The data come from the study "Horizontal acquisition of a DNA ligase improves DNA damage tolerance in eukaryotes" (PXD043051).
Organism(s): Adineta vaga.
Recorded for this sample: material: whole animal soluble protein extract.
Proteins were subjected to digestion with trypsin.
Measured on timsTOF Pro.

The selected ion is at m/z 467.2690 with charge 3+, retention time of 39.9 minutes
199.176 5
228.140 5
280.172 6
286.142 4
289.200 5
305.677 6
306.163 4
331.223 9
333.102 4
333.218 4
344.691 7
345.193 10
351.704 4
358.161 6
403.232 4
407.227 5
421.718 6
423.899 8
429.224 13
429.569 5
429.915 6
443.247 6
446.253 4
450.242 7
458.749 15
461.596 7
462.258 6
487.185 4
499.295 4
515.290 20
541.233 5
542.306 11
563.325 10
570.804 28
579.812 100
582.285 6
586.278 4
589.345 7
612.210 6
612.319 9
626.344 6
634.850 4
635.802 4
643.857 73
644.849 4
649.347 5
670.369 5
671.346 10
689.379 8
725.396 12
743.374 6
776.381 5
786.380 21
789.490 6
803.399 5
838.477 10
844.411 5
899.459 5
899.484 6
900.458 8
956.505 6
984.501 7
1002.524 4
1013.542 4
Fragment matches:
331.223	y2
446.253	y3
280.172	y4^2+
344.691	y5^2+
803.399	y6
458.749	y7^2+
515.290	y8^2+
579.812	y9^2+
643.857	y10^2+
429.224	y3-17
542.306	y4-17
670.369	y5-18
671.346	y5-17
786.380	y6-17
899.459	y7-17
570.804	y9-18^2+
634.850	y10-18^2+
461.596	parent-17^3+
358.161	internal-LDE
ID: IKEILDELDRR
Estimated probability: 99%
Modified residues: none